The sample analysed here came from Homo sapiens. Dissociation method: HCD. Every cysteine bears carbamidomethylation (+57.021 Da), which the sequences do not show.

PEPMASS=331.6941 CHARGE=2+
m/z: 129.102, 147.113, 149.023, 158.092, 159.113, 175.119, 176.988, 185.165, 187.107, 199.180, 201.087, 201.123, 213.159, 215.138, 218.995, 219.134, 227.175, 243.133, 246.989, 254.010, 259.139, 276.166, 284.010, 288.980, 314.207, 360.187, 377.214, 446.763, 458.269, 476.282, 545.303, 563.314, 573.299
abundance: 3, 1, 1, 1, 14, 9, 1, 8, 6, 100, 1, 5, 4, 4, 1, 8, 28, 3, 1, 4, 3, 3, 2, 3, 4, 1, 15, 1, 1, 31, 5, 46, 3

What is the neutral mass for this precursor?
Subtract 1.00728 from the m/z and multiply the result by 2: 661.374 Da.

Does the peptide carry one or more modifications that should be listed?
Nope.

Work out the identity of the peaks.
- 175.119: y1 +R
- 276.166: y2 +T
- 377.214: y3 +T
- 476.282: y4 +V
- 563.314: y5 +S
- 187.107: b2 +VS
- 158.092: y1-NH3
- 259.139: y2-NH3
- 360.187: y3-NH3
- 458.269: y4-H2O
- 545.303: y5-H2O
- 159.113: a2
- 201.123: internal VT

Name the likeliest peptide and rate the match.
VSVTTR
Estimated probability: 99%

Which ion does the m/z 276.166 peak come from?
Ion y2 is the peak at m/z 276.166: the last 2 residues (TR), charge 1+.